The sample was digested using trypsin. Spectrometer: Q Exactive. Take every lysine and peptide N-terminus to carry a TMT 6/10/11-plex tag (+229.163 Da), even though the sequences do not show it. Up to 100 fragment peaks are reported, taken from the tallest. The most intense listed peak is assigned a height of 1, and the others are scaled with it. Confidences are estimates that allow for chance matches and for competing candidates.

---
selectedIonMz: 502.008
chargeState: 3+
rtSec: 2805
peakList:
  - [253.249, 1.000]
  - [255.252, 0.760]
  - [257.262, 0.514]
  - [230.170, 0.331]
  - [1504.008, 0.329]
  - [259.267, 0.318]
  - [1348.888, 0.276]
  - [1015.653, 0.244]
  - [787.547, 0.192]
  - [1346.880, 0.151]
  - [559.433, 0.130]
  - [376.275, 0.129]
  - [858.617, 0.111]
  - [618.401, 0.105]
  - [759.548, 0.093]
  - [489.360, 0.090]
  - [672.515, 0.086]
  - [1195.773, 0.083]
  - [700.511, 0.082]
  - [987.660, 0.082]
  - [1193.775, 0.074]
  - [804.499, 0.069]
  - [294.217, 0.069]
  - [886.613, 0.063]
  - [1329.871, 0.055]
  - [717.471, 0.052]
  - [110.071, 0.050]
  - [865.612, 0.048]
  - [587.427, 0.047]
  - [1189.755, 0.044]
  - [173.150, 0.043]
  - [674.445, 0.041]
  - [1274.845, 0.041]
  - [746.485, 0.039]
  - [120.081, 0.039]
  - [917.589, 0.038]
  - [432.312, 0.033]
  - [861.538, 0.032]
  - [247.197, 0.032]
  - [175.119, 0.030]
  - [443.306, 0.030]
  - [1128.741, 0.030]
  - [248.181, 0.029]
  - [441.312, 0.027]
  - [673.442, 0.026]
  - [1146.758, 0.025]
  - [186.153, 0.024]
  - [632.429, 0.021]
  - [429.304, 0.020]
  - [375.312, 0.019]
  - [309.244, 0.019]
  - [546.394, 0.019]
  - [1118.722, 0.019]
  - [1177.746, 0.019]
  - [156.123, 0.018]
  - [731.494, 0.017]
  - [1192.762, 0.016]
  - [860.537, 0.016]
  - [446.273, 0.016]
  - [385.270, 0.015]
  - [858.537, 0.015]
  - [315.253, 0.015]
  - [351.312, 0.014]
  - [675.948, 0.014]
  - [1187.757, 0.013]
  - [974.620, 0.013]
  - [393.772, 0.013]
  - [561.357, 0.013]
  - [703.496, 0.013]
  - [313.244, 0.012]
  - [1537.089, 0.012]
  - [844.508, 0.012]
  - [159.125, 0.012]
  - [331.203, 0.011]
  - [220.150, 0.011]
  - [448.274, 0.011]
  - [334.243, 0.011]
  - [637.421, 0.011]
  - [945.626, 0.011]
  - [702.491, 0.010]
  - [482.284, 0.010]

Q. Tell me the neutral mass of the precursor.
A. The value is 1503.002 Da, the product of (m/z − 1.00728) and 3.

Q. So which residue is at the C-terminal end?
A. Lysine, i.e. K.

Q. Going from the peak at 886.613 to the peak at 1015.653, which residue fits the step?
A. Measured gap 129.040 versus residue mass 129.043: a match to glutamate (E).

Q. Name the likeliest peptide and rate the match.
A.
#1 KLSVELK: confident

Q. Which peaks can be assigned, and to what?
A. 376.28 y1, 489.36 y2, 618.40 y3, 717.47 y4, 804.50 y5, 917.59 y6, 587.43 b1, 294.22 b1(2+), 700.51 b2, 787.55 b3, 886.61 b4, 1015.65 b5, 1128.74 b6, 385.27 b3-18(2+), 559.43 a1, 672.52 a2, 759.55 a3, 858.62 a4, 987.66 a5, 1504.01 parent, 230.17 whole tag